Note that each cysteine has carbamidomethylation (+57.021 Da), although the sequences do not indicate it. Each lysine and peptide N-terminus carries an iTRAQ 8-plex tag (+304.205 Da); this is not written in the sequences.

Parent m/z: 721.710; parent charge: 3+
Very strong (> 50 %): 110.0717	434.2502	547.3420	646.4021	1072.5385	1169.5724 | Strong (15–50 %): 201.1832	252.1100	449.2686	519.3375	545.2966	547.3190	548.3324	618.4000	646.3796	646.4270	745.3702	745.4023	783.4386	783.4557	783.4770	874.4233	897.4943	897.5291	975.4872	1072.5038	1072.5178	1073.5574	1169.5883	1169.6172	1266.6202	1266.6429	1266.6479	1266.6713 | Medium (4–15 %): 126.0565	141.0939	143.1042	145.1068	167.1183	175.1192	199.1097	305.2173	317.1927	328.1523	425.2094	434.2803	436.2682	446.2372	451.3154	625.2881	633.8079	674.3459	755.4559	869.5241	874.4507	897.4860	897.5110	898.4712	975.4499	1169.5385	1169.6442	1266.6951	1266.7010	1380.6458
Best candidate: ELVHNPPPTEAEVEAAR (confidence 99%)
Theoretical neutral mass: 2162.1275 Da
Cleavages seen: 15 of 16
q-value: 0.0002
Protein match: asparagine--tRNA ligase (Ahy_B05g074639, A0A444YZE4)
Residues: 257-273
Peaks accounted for:
m/z 547.3420: b2+
m/z 646.4021: b3+
m/z 110.0717: imm(H)
m/z 434.2502: b1+
m/z 1169.5724: y11+
m/z 975.4872: y9+
m/z 1266.6429: y12+
m/z 252.1100: internal HN
m/z 745.4023: b11++
m/z 874.4233: y8+
m/z 783.4770: b4+
m/z 745.3702: y7+
m/z 519.3375: a2+
m/z 1072.5178: y10+
m/z 545.2966: y5+
m/z 633.8079: y12++
m/z 897.5110: b5+
m/z 446.2372: y4+
m/z 328.1523: internal PTE
m/z 317.1927: y3+
m/z 175.1192: y1+
m/z 674.3459: y6+

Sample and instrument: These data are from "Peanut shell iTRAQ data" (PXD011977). This one is from Arachis hypogaea. Recorded for this sample: run type: fraction series; material: shell; extract: high-pH reversed-phase peptide fraction; itraq channels: mixed treatment conditions. Protein cleavage by trypsin. Spectra were acquired on TripleTOF 5600.